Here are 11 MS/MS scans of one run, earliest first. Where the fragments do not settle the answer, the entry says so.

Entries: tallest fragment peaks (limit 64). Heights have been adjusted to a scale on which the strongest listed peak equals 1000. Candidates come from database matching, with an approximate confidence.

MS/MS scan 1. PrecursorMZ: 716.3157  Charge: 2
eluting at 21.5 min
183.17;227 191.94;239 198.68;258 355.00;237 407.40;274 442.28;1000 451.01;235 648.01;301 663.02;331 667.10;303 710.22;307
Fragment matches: y3 (442.28)
Proposed sequence: TAEEEDEADPK[Acetyl]R (prob. 0.60)
Measured neutral mass: 1430.617 Da

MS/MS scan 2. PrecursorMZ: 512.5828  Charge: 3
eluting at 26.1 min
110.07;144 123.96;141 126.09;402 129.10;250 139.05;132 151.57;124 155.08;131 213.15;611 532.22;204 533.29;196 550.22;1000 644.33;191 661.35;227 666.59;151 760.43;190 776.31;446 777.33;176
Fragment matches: y4 (533.29), y5 (661.35), y6 (760.43), b4 (550.22), b6 (776.31), y1-H2O (129.10), y5-NH3 (644.33), b4-H2O (532.22), imm(K(ac)-NH3) (126.09)
Proposed sequence: RYDDPEVQK[Acetyl]DTK (prob. 0.85)
Formula: C65H102N18O25; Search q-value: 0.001; Measured neutral mass: 1534.727 Da; Stretches of unproven order: R1-D4, P5-E6, K9-K12

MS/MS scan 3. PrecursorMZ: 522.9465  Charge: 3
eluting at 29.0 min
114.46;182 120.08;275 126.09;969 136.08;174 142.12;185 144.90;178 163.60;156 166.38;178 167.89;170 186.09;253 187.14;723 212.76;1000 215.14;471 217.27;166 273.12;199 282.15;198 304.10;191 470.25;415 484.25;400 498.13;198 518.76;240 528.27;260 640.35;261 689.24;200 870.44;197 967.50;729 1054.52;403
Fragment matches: y4 (470.25), y5 (640.35), y7 (870.44), y8 (967.50), y8^2+ (484.25), y9 (1054.52), b2 (215.14), y9-H2O^2+ (518.76), a2 (187.14), int(GQ) (186.09), int(GQS) (273.12), imm(K(ac)-NH3) (126.09)
Proposed sequence: ITIGQSPTEK[Acetyl]GHTR (prob. 0.90)
Formula: C66H111N21O23; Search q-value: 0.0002; Measured neutral mass: 1565.818 Da; Stretches of unproven order: I1-T2, I3-Q5, T8-E9, G11-R14

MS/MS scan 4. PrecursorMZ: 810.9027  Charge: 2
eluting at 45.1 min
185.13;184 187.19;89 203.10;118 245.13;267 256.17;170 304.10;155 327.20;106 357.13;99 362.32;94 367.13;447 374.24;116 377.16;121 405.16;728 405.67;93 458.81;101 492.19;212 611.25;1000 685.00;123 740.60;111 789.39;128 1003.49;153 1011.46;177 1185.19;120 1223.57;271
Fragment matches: y6 (789.39), y8 (1003.49), y10 (1223.57), b2 (185.13), b3 (256.17), b4 (327.20), y2-NH3 (245.13)
Proposed sequence: ALAAAGYDVEK[Acetyl]NNSR (prob. 0.90)
Formula: C68H109N21O25; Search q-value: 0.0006; Measured neutral mass: 1619.791 Da; Stretches of unproven order: A1-L2, G6-Y7, D8-V9, E10-R15

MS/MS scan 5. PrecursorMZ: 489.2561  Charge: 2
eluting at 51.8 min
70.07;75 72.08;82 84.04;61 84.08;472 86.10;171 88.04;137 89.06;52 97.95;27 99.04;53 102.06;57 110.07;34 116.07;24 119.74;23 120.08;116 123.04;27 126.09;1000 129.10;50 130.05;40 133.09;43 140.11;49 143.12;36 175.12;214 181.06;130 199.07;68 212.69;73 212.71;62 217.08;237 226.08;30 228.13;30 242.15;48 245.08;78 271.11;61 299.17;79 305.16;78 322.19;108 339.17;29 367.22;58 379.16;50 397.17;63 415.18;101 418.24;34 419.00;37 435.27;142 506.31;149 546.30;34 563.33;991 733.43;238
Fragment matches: y1 (175.12), y2 (322.19), y3 (435.27), y4 (506.31), y5 (563.33), y6 (733.43), y6^2+ (367.22), b2 (245.08), b3 (415.18), y2-NH3 (305.16), y3-NH3 (418.24), y5-NH3 (546.30), b3-H2O (397.17), a1 (88.04), a2 (217.08), int(K[Acetyl]G) (228.13), int(GAL) (242.15), int(K[Acetyl]GA) (299.17), imm(E-H2O) (84.04), imm(L/I) (86.10), imm(E) (102.06), imm(F) (120.08), imm(K(ac)-NH3) (126.09), imm(K(ac)) (143.12)
Proposed sequence: DEK[Acetyl]GALFR (prob. 0.99)
Formula: C43H68N12O14; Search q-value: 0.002; Measured neutral mass: 976.498 Da; Stretches of unproven order: D1-E2

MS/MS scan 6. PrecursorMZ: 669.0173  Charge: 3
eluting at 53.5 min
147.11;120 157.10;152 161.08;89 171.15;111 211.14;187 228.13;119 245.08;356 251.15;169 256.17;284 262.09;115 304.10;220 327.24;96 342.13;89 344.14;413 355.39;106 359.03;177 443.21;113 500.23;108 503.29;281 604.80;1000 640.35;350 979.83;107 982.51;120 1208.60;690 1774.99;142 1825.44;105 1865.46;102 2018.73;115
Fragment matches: y4 (503.29), y5 (640.35), y8 (982.51), y10 (1208.60), y10^2+ (604.80), b2 (157.10), b3 (256.17), int(QV) (228.13), int(DE) (245.08), int(PED) (342.13), int(VDE) (344.14), int(VVDE) (443.21)
Proposed sequence: VGVVDEVVPEDQVHSK[Acetyl]AR (prob. 0.90)
Formula: C86H141N25O30; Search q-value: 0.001; Measured neutral mass: 2004.030 Da; Stretches of unproven order: V1-G2, V4-V8, P9-E10, D11-V13, S15-R18

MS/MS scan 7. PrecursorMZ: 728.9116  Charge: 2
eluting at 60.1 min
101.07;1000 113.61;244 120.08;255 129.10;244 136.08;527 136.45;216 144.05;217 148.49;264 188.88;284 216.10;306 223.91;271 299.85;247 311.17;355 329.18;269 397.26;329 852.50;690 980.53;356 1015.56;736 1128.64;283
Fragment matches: y3 (397.26), y7 (852.50), y8 (1015.56), y9 (1128.64), b3 (329.18), y1-H2O (129.10), b3-H2O (311.17), int(SQ) (216.10), imm(Q) (101.07), imm(Y) (136.08)
Proposed sequence: ISQLYGDLK[Acetyl]HLK (prob. 0.90)
Formula: C67H109N17O19; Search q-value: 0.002; Measured neutral mass: 1455.809 Da; Stretches of unproven order: I1-Q3, G6-K9, H10-K12

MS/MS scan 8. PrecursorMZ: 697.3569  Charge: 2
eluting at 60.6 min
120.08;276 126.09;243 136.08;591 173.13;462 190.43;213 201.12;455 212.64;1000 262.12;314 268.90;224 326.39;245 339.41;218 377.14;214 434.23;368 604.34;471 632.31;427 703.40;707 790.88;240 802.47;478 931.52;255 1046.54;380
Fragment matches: y4 (434.23), y5 (604.34), y6 (703.40), y7 (802.47), y8 (931.52), y9 (1046.54), b2 (201.12), a2 (173.13), imm(K(ac)-NH3) (126.09)
Proposed sequence: SLM[Oxidation]DEVVK[Acetyl]ATSR (prob. 0.99)
Formula: C57H100N16O22S; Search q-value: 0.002; Measured neutral mass: 1392.699 Da; Stretches of unproven order: S1-L2, A9-R12

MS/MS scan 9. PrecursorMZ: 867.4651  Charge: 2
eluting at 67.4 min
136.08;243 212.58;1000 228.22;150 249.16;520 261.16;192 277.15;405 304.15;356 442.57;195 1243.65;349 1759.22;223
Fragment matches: y2 (261.16), y10 (1243.65), b2 (277.15), a2 (249.16), imm(Y) (136.08)
Proposed sequence: YLLTPC[Carbamidomethyl]LQK[Acetyl]SVQNK (prob. 0.60)
Measured neutral mass: 1732.916 Da

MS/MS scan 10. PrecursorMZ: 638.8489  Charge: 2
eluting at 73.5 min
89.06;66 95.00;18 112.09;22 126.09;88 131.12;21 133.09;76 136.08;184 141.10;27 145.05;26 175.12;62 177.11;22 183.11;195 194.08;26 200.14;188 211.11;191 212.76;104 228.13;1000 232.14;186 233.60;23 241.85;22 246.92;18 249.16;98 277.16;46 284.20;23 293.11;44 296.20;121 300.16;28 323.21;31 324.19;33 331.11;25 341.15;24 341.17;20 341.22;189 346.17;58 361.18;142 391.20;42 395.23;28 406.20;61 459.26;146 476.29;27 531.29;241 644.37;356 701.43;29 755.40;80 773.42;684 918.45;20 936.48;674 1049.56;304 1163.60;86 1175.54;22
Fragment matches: y1 (175.12), y2 (232.14), y3 (361.18), y4 (531.29), y5 (644.37), y6 (773.42), y7 (936.48), y8 (1049.56), y9 (1163.60), b2 (228.13), b3 (341.22), y6-H2O (755.40), b2-NH3 (211.11), b3-H2O (323.21), b3-NH3 (324.19), a2 (200.14), int(LY-CO) (249.16), int(LY) (277.16), int(LK[Acetyl]) (284.20), int(YE) (293.11), int(K[Acetyl]E) (300.16), int(NLY) (391.20), int(LYE) (406.20), imm(R-NH3) (112.09), imm(K(ac)-NH3) (126.09), imm(Y) (136.08)
Proposed sequence: LNLYELK[Acetyl]EGR (prob. 0.99)
Formula: C57H93N15O18; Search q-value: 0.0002; Measured neutral mass: 1275.683 Da; Stretches of unproven order: none

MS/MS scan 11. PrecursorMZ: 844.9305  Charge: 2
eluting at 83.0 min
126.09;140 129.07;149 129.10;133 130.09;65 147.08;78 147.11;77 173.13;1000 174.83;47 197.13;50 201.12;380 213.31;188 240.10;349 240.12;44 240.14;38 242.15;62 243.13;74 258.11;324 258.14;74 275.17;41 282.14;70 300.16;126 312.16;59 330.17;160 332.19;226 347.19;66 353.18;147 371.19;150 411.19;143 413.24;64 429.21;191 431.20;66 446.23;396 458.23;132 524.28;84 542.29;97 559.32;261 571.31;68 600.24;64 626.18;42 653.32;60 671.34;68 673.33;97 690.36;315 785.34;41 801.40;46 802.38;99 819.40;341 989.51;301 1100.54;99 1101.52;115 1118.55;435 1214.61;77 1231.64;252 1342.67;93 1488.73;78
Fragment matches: y1 (147.11), y2 (275.17), y3 (332.19), y4 (446.23), y5 (559.32), y6 (690.36), y7 (819.40), y8 (989.51), y9 (1118.55), y10 (1231.64), y12 (1488.73), b2 (201.12), b3 (330.17), b4 (458.23), b5 (571.31), y1-H2O (129.10), y1-NH3 (130.09), y2-NH3 (258.14), y4-NH3 (429.21), y5-NH3 (542.29), y6-NH3 (673.33), y7-H2O (801.40), y7-NH3 (802.38), y9-H2O (1100.54), y9-NH3 (1101.52), y10-NH3 (1214.61), y11-NH3 (1342.67), y11-H2O^2+ (671.34), b3-H2O (312.16), a2 (173.13), int(EQ-H2O) (240.10), int(QL) (242.15), int(IE) (243.13), int(EQ) (258.11), int(EK[Acetyl]-H2O) (282.14), int(EK[Acetyl]) (300.16), int(IEQ-H2O) (353.18), int(IEQ) (371.19), int(LEK[Acetyl]) (413.24), int(K[Acetyl]EM) (431.20), imm(K(ac)-NH3) (126.09)
Proposed sequence: SIEQLEK[Acetyl]EMLNGQK (prob. 0.99)
Formula: C71H121N19O26S; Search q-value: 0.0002; Measured neutral mass: 1687.846 Da; Stretches of unproven order: S1-I2

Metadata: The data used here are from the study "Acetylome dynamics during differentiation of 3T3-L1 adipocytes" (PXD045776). The biological material was derived from Mus musculus. The study follows how protein lysine acetylation changes during differentiation of mouse 3T3-L1 preadipocytes into mature adipocytes. Cells were sampled at the start of differentiation (day 0), an intermediate stage (day 5) and a terminal stage (day 10) in triplicate, and acetylated peptides were enriched and quantified label-free. Recorded for this sample: strain: 3T3-L1; material: differentiating adipocyte cells; extract: acetyl-lysine peptide immunoaffinity enrichment. Proteins were subjected to digestion with trypsin. Analysis was carried out on Q Exactive HF.